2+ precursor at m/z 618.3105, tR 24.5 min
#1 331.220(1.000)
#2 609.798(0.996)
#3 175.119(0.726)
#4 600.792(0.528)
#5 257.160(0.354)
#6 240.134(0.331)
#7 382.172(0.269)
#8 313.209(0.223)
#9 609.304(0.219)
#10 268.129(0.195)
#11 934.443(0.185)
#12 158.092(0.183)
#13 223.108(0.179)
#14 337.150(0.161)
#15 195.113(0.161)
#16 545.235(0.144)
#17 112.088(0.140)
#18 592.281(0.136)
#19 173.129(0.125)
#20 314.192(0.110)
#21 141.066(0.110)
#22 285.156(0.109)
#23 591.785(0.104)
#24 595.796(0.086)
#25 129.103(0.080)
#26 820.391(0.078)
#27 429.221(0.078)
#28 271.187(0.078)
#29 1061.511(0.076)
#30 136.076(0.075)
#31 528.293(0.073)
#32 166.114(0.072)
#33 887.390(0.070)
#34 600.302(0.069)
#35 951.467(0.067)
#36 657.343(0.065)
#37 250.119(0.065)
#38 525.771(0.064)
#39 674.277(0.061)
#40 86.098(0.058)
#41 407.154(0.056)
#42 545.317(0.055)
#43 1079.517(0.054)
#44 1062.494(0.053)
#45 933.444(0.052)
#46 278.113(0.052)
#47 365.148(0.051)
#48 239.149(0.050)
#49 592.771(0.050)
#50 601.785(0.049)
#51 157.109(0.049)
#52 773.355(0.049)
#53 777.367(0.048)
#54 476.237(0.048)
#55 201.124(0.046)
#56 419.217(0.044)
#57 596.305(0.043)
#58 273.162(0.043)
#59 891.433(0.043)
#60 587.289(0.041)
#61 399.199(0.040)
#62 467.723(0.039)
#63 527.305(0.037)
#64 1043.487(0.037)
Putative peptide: [Carbamidomethyl]-QVNYEVDRR - favoured, 75%
Peak labels: R-NH3 immonium 112.088, Y immonium 136.076, y1-H2O 157.109, a1 158.092, y1 175.119, internal NY-CO 250.119, a2 257.160, b2-NH3 268.129, y4^2+ 273.162, internal NY 278.113, b2 285.156, y2-H2O 313.209, y2-NH3 314.192, y2 331.220, b3-NH3 382.172, b3 399.199, internal NYE 407.154, y6^2+ 419.217, y3-NH3 429.221, y7-NH3^2+ 467.723, y7^2+ 476.237, y8^2+ 525.771, y4-H2O 527.305, y4-NH3 528.293, b4-NH3 545.235, y4 545.317, parent-H2O^2+ 609.304, parent-NH3^2+ 609.798, b5-NH3 674.277, b6-NH3 773.355, y6-NH3 820.391, b7-H2O 887.390, y7-NH3 934.443, y7 951.467, b8-H2O 1043.487, b8 1061.511

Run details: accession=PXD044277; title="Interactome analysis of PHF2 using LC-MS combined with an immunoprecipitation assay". The biological source of the sample is Homo sapiens. Experimental condition: strain: HepG2; material: cells; genotype: overexpression of Flag/SBP-tagged PHF2; extract: streptavidin affinity pull-down; treatment: bait: Flag/SBP-PHF2. Cleaved with trypsin. Spectra were acquired by HCD fragmentation; the instrument was Q Exactive.